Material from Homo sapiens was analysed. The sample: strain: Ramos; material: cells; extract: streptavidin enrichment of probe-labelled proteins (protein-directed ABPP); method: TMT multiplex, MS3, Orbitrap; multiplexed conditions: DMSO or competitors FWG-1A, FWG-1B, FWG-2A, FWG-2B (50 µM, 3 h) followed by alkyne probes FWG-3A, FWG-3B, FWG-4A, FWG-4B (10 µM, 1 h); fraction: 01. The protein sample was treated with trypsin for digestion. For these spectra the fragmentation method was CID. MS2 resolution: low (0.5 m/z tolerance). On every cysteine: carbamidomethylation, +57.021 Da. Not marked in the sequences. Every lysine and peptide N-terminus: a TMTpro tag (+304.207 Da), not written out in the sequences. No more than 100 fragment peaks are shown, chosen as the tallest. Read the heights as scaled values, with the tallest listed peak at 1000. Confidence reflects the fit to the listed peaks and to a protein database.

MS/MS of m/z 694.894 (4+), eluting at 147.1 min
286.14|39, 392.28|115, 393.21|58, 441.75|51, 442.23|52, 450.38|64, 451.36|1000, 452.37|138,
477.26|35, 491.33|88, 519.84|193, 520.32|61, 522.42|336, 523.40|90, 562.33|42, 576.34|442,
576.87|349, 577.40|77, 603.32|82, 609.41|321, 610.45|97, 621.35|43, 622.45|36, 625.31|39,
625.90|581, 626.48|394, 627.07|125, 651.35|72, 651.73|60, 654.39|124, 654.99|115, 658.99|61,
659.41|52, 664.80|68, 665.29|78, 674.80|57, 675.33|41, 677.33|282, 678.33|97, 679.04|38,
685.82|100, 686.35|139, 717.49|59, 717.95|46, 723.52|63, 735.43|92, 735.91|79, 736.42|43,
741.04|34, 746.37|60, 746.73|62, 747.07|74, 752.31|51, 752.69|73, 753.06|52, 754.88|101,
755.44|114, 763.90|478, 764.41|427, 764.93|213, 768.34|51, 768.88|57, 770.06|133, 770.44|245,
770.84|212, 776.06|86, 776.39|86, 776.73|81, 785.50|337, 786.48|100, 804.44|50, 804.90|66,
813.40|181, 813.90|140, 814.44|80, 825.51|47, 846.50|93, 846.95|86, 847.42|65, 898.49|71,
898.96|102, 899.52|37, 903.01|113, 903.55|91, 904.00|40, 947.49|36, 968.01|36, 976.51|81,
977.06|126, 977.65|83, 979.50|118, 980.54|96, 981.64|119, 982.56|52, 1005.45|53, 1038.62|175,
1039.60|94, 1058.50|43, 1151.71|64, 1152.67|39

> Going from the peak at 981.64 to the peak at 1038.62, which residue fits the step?
Spacing 56.98 -> glycine (G), residue mass 57.02.

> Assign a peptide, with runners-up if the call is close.
- IFGYPVGIVGNNGVLFSESAK, 99%

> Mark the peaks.
451.36 -> y1; 452.37 -> y1 isotope; 522.42 -> y2; 523.40 -> y2 isotope; 576.34 -> b8^2; 609.41 -> y3; 610.45 -> y3 isotope; 625.90 -> b9^2; 654.39 -> b10^2; 735.43 -> y11^2; 763.90 -> y12^2; 785.50 -> b4; 786.48 -> b4 isotope; 813.40 -> y13^2; 825.51 -> y5; 846.50 -> b14^2; 898.49 -> y15^2; 903.01 -> b15^2; 976.51 -> b16^2; 981.64 -> b6; 982.56 -> b6 isotope; 1038.62 -> b7; 1039.60 -> b7 isotope; 1151.71 -> b8; 1152.67 -> b8 isotope